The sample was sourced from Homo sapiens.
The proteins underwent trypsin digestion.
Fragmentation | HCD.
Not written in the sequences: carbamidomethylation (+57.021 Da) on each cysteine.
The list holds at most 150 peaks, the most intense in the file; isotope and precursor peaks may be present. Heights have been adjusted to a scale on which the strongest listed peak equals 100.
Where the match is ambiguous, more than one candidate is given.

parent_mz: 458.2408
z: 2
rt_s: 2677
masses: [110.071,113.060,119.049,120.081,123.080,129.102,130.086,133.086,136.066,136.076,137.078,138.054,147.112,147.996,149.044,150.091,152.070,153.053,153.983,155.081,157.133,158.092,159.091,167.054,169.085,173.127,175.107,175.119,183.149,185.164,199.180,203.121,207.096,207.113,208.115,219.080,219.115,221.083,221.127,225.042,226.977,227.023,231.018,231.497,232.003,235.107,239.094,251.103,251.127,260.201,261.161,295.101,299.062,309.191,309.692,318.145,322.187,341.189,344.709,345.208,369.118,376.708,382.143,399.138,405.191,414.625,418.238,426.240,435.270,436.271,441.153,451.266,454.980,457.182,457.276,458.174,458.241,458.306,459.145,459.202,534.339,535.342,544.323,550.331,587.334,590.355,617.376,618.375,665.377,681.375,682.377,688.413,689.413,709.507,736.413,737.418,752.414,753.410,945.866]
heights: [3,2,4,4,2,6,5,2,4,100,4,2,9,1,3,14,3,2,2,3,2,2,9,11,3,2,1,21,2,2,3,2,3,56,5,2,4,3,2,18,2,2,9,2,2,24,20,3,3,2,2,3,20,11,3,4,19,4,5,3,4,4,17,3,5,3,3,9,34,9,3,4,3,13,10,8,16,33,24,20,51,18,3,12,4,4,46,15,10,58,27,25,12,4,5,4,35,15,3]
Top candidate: YAM[Oxidation]VLFR
ID confidence: confident
Elemental formula: C43H66N10O10S; Bond coverage: 6 of 6; Neutral mass: 914.467 Da; Stretches of unproven order: none
Ion assignments:
175.119  y1
322.187  y2
435.270  y3
534.339  y4
681.375  y5
341.189  y5^2
752.414  y6
376.708  y6^2
235.107  b2
382.143  b3
158.092  y1-17
617.376  y5-64
309.191  y5-64^2
688.413  y6-64
344.709  y6-64^2
318.145  b3-64
207.113  a2
426.240  precursor-64^2
458.241  precursor^2
219.080  int(AM[Oxidation])
261.161  int(LF)
120.081  immonium F
136.076  immonium Y
137.078  immonium Y 13C
208.115  a2 13C
309.692  y5-64^2 13C
345.208  y6-64^2 13C
436.271  y3 13C
535.342  y4 13C
618.375  y5-64 13C
682.377  y5 13C
689.413  y6-64 13C